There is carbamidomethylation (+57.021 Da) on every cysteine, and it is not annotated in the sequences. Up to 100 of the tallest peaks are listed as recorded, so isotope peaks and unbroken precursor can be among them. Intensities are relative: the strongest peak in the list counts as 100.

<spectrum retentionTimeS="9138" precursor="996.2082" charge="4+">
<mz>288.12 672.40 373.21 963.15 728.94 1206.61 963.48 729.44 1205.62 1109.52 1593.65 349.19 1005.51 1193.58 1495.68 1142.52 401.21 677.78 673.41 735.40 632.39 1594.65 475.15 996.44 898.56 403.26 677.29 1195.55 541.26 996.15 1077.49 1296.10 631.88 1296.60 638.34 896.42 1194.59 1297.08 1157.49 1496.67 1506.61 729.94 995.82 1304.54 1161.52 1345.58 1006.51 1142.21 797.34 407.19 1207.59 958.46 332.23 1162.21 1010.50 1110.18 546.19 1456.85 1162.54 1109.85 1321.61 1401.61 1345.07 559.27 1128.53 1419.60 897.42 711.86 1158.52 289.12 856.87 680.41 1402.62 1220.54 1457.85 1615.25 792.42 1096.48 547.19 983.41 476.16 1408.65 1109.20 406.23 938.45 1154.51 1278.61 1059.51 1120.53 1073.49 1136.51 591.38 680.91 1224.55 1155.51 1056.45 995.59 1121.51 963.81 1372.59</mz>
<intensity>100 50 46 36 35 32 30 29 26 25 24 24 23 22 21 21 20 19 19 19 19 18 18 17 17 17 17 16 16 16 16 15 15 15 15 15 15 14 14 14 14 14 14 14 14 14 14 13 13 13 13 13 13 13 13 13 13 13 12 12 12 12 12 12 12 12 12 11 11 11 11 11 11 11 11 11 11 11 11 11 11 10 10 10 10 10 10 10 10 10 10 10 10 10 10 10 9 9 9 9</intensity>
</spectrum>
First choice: TEGITGPPPDSLKPMGPDDAIDALSSDFTCGS[Phospho]PTAAGKK 0.90
Formula: C166H266N43O64PS2
Error: -0.6 ppm
Share of listed intensity explained: 47%
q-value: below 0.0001
Labelled peaks:
* 288.12 = b3
* 289.12 = b3 13C
* 332.23 = y3
* 349.19 = int. GPPP
* 373.21 = a4
* 401.21 = b4
* 403.26 = y4
* 407.19 = int. PPPD
* 541.26 = b6-H2O
* 559.27 = b6
* 638.34 = b13-H2O 2+
* 672.40 = y7
* 673.41 = y7 13C
* 797.34 = y15 2+
* 896.42 = y9
* 897.42 = y9 13C
* 958.46 = y10-H3PO4
* 1056.45 = y10
* 1059.51 = y11-H3PO4
* 1096.48 = y21 2+
* 1109.52 = y32 3+
* 1109.85 = y32 3+ 13C
* 1110.18 = y32 3+ 13C2
* 1157.49 = y11
* 1206.61 = y12-H3PO4
* 1296.10 = y26-H3PO4 2+
* 1296.60 = y26-H3PO4 2+ 13C
* 1304.54 = y12
* 1321.61 = y13-H3PO4
* 1345.07 = y26 2+
* 1345.58 = y26 2+ 13C
* 1401.61 = y13-H2O
* 1402.62 = y13-H2O 13C
* 1408.65 = y14-H3PO4
* 1419.60 = y13
* 1495.68 = y15-H3PO4
* 1496.67 = y15-H3PO4 13C
* 1506.61 = y14
* 1593.65 = y15
* 1594.65 = y15 13C
* 1615.25 = y31 2+

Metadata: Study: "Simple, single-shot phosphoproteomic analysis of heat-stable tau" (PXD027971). Species listed for the study: Macaca mulatta and Rattus norvegicus. The sample: material: dorsolateral prefrontal cortex; time: 28.6 years of age; age group: aged; extract: heat-stable fraction, TiO2 phosphopeptide enrichment. Peptides were generated by digestion with trypsin. The mass spectrometer was Q Exactive.